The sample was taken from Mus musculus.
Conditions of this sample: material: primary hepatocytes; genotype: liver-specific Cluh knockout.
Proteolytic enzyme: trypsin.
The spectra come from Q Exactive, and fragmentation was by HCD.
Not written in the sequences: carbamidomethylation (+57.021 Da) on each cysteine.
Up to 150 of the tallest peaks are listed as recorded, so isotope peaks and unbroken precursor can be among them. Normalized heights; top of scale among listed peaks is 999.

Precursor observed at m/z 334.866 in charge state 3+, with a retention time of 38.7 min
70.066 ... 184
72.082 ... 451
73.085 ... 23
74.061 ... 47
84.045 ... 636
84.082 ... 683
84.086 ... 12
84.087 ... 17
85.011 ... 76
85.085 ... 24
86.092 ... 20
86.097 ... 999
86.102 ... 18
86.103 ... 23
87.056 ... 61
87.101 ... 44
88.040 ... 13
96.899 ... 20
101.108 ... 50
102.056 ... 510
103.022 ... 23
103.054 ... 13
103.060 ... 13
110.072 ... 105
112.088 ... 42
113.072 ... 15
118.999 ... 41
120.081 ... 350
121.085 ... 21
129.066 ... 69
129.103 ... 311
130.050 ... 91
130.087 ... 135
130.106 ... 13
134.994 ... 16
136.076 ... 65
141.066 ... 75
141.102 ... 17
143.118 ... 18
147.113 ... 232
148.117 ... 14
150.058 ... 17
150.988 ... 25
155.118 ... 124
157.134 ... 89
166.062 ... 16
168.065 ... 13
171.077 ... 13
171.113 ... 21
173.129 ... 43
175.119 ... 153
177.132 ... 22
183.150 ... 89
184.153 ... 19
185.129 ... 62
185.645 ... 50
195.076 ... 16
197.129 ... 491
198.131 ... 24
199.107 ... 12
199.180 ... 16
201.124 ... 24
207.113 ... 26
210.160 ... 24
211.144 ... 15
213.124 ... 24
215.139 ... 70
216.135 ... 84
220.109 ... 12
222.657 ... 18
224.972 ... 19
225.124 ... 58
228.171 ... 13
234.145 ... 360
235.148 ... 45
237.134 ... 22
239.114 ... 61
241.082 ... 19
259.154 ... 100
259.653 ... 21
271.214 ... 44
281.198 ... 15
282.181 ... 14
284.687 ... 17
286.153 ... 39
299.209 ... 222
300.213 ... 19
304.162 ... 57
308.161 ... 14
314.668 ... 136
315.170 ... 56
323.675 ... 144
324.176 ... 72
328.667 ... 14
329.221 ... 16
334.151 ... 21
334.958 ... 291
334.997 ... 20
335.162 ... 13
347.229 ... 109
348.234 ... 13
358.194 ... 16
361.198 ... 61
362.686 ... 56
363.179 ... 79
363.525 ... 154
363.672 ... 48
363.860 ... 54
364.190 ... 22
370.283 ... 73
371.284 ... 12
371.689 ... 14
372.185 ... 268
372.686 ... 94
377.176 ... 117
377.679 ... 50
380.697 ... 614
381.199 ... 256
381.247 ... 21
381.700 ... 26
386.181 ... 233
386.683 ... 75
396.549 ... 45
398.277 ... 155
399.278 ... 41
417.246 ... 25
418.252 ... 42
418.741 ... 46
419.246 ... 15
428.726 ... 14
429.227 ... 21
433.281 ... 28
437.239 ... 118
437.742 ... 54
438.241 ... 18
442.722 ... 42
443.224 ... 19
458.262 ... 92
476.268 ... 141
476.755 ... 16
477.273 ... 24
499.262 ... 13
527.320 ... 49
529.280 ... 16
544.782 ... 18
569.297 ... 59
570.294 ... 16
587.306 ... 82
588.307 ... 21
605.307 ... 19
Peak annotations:
- 147.11: y1 +K
- 74.06: y1++
- 234.15: y2 +S
- 347.23: y3 +L
- 476.27: y4 +E
- 228.17: b2 +KV
- 299.21: b3 +A
- 398.28: b4 +V
- 527.32: b5 +E
- 129.10: y1-H2O
- 130.09: y1-NH3
- 216.14: y2-H2O
- 329.22: y3-H2O
- 458.26: y4-H2O
- 587.31: y5-H2O
- 210.16: b2-H2O
- 211.14: b2-NH3
- 281.20: b3-H2O
- 282.18: b3-NH3
- 141.10: b3-H2O++
- 381.25: b4-NH3
- 101.11: a1
- 271.21: a3
- 370.28: a4
- 72.08: V immonium
- 84.05: E-H2O immonium
- 84.08: K-NH3 immonium
- 86.10: L/I immonium
- 102.06: E immonium
- 73.09: V immonium isotope
- 103.06: E immonium isotope
- 130.11: y1-H2O isotope
- 148.12: y1 isotope
- 235.15: y2 isotope
- 300.21: b3 isotope
- 348.23: y3 isotope
- 371.28: a4 isotope
- 399.28: b4 isotope
- 477.27: y4 isotope
- 588.31: y5-H2O isotope
Putative peptide: KVAVEELSK - 99%
Molecular formula: C44H79N11O15; Share of listed intensity explained: 45%; Backbone bonds with an ion: 7 of 8; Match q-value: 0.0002; Measured neutral mass: 1001.576 Da; Order taken from the database: K1-V2